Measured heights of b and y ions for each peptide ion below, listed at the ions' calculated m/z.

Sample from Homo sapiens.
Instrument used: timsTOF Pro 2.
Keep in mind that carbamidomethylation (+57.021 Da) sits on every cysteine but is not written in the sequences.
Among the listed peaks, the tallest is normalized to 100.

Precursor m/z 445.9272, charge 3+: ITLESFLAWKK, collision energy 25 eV
275.208: 55% <y2>,
396.742: 71% <y6^2>,
457.266: 50% <b4>,
461.287: 74% <y3>,
504.779: 64% <y8^2>,
532.324: 100% <y4>,
561.321: 71% <y9^2>,
611.845: 69% <y10^2>,
645.408: 39% <y5>,
691.366: 39% <b6>,
792.477: 49% <y6>,
879.509: 43% <y7>,
1008.551: 44% <y8>,
1121.635: 35% <y9>

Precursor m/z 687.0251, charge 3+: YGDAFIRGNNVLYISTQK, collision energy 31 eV
336.119: 38% <b3>,
376.219: 28% <y3>,
407.156: 21% <b4>,
463.251: 28% <y4>,
497.741: 19% <b9^2>,
554.225: 22% <b5>,
554.762: 60% <b10^2>,
576.335: 11% <y5>,
590.322: 36% <y10^2>,
604.296: 46% <b11^2>,
660.838: 45% <b12^2>,
667.309: 27% <b6>,
696.883: 58% <y12^2>,
739.398: 75% <y6>,
742.370: 37% <b13^2>,
753.425: 53% <y13^2>,
826.960: 76% <y14^2>,
852.483: 94% <y7>,
862.478: 28% <y15^2>,
919.992: 100% <y16^2>,
948.502: 32% <y17^2>,
951.551: 28% <y8>,
1108.517: 3% <b10>,
1207.585: 18% <b11>,
1236.658: 25% <y11>,
1320.670: 11% <b12>,
1483.733: 9% <b13>

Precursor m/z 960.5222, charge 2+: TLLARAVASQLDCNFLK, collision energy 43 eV
260.197: 75% <y2>,
328.223: 56% <b3>,
407.265: 80% <y3>,
521.308: 32% <y4>,
555.361: 38% <b5>,
681.339: 100% <y5>,
725.467: 41% <b7>,
796.366: 19% <y6>,
796.504: 100% <b8>,
883.536: 51% <b9>,
909.450: 44% <y7>,
1011.595: 73% <b10>,
1037.508: 26% <y8>,
1124.679: 59% <b11>,
1195.578: 54% <y10>,
1239.706: 41% <b12>,
1513.779: 41% <b14>

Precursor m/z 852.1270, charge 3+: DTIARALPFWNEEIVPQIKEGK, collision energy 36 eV
333.177: 38% <y3>,
400.237: 58% <y7^2>,
449.771: 71% <y8^2>,
461.272: 56% <y4>,
506.314: 43% <y9^2>,
557.304: 51% <b5>,
574.356: 23% <y5>,
586.317: 66% <b10^2>,
635.356: 42% <y11^2>,
643.338: 71% <b11^2>,
692.378: 34% <y12^2>,
702.414: 13% <y6>,
707.859: 70% <b12^2>,
741.425: 100% <b7>,
772.381: 63% <b13^2>,
785.417: 52% <y13^2>,
799.467: 91% <y7>,
828.923: 54% <b14^2>,
878.457: 44% <b15^2>,
898.536: 52% <y8>,
907.478: 33% <y15^2>,
985.547: 24% <b9>,
1011.620: 34% <y9>,
1140.662: 57% <y10>,
1171.626: 43% <b10>,
1176.123: 61% <b20^2>,
1204.634: 27% <b21^2>,
1269.705: 20% <y11>,
1285.669: 36% <b11>,
1383.748: 25% <y12>,
1414.711: 36% <b12>

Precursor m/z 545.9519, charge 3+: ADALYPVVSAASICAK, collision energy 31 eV
258.108: 56% <b3>,
325.171: 59% <y6^2>,
371.193: 100% <b4>,
378.181: 36% <y3>,
404.205: 25% <y8^2>,
491.265: 51% <y4>,
534.256: 28% <b5>,
551.800: 57% <y11^2>,
578.297: 71% <y5>,
631.309: 74% <b6>,
633.332: 33% <y12^2>,
649.334: 95% <y6>,
720.371: 44% <y7>,
730.377: 41% <b7>,
807.403: 76% <y8>,
829.445: 44% <b8>,
906.471: 100% <y9>,
987.515: 34% <b10>,
1005.540: 23% <y10>,
1102.593: 37% <y11>,
1265.656: 24% <y12>

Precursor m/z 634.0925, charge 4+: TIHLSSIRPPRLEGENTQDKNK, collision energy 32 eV
215.139: 52% <b2>,
261.156: 68% <y2>,
352.198: 57% <b3>,
465.282: 100% <b4>,
638.312: 57% <y11^2>,
716.363: 27% <y12^2>,
752.430: 44% <b7>,
813.416: 52% <y14^2>,
847.427: 32% <y7>,
891.466: 35% <y15^2>,
976.469: 21% <y8>,
991.524: 5% <y17^2>,
1035.040: 49% <y18^2>,
1073.056: 41% <b19^2>,
1091.582: 41% <y19^2>

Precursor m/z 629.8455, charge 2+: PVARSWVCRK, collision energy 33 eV
424.267: 88% <b4>,
463.245: 32% <y3>,
511.299: 82% <b5>,
697.378: 100% <b6>,
796.446: 57% <b7>,
835.424: 48% <y6>,
956.477: 33% <b8>

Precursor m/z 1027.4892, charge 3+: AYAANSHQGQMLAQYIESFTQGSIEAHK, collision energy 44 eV
306.145: 76% <b3>,
355.209: 50% <y3>,
484.251: 44% <y4>,
485.751: 73% <y9^2>,
491.225: 29% <b5>,
578.257: 46% <b6>,
580.251: 67% <b11^2>,
636.793: 93% <b12^2>,
684.367: 39% <y6>,
715.316: 33% <b7>,
736.341: 89% <b14^2>,
741.389: 42% <y7>,
817.873: 88% <b15^2>,
843.374: 60% <b8>,
869.426: 100% <y15^2>,
869.448: 67% <y8>,
874.415: 91% <b16^2>,
904.944: 86% <y16^2>,
938.936: 74% <b17^2>,
970.495: 8% <y9>,
1027.007: 12% <y18^2>,
1028.454: 13% <b10>,
1106.510: 54% <b20^2>,
1117.564: 39% <y10>,
1119.547: 7% <y20^2>,
1159.495: 16% <b11>,
1183.576: 65% <y21^2>,
1204.596: 30% <y11>,
1252.105: 67% <y22^2>,
1272.579: 20% <b12>,
1295.621: 14% <y23^2>,
1333.638: 100% <y12>,
1343.616: 35% <b13>,
1388.161: 37% <y25^2>,
1423.680: 52% <y26^2>,
1446.722: 39% <y13>,
1471.675: 36% <b14>,
1609.786: 42% <y14>,
1634.738: 25% <b15>